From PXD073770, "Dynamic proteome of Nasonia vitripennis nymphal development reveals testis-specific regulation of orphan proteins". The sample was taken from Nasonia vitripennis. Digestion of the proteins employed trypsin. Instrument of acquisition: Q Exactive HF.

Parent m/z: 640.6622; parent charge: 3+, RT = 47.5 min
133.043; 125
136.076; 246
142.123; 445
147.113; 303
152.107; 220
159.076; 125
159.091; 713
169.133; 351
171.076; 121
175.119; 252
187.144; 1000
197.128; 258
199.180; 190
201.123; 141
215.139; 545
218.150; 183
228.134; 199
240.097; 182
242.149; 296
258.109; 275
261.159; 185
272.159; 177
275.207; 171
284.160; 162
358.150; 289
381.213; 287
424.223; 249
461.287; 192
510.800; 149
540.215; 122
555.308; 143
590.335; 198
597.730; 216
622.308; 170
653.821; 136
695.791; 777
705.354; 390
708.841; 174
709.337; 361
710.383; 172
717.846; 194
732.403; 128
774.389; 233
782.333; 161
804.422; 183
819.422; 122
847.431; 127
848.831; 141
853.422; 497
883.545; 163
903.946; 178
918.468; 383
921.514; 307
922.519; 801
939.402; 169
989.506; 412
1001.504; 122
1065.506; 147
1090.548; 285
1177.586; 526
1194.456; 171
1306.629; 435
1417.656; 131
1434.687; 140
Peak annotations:
147.113  y1
275.207  y2
461.287  y3
590.335  y4
705.354  y5
804.422  y6
918.468  y7
989.506  y8
1090.548  y9
1177.586  y10
1306.629  y11
653.821  y11++
1434.687  y12
717.846  y12++
774.389  y13++
853.422  y15++
903.946  y16++
215.139  b2
1417.656  y12-NH3
708.841  y12-H2O++
709.337  y12-NH3++
197.128  b2-H2O
284.160  b3-H2O
187.144  a2
159.076  internal-SA
240.097  internal-QE-H2O
242.149  internal-LQ
258.109  internal-QE
272.159  internal-SAL
159.091  W immonium
What it could be:
#1 LTSALQESTANVDEWKK: 0.99
Modified residues: none; Calculated mass: 1918.9636 Da; Bond coverage: 15 of 16; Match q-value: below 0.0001; Protein match: WH1 domain-containing protein (A0A7M7G7H3)